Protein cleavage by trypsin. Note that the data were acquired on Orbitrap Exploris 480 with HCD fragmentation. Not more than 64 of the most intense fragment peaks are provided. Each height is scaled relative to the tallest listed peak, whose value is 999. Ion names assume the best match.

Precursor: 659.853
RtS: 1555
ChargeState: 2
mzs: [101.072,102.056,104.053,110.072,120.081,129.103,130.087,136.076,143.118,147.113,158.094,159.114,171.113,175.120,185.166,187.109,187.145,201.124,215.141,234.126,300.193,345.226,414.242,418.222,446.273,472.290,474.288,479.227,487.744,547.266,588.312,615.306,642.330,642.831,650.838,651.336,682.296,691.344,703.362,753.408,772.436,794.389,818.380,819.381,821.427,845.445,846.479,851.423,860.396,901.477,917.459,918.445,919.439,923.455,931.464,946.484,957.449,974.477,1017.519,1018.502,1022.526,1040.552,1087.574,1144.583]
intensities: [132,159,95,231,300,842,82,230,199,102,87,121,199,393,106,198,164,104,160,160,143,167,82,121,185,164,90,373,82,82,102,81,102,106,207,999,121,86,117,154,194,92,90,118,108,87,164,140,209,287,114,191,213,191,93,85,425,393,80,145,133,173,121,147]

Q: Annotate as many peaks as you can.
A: 175.120 is y1, 345.226 is y3, 588.312 is y5, 772.436 is y7, 901.477 is y8, 418.222 is b3, 547.266 is b4, 974.477 is b8, 487.744 is b8++, 1144.583 is b10, 158.094 is y1-NH3, 1040.552 is y9-NH3, 957.449 is b8-NH3, 479.227 is b8-NH3++, 234.126 is a2, 946.484 is a8, 650.838 is prec-H2O++, 651.336 is prec-NH3++, 143.118 is int IG-CO, 171.113 is int IG, 102.056 is immonium E, 120.081 is immonium F

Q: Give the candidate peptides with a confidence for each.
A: NFRELANEIGR
How sure: 0.99
Also possible: none

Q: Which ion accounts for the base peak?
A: m/z 651.336 is assigned as prec-NH3++, that is, the whole peptide after loss of ammonia.

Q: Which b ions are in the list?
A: b3, b4, b8 and b10.

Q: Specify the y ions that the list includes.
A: y1, y3, y5, y7 and y8.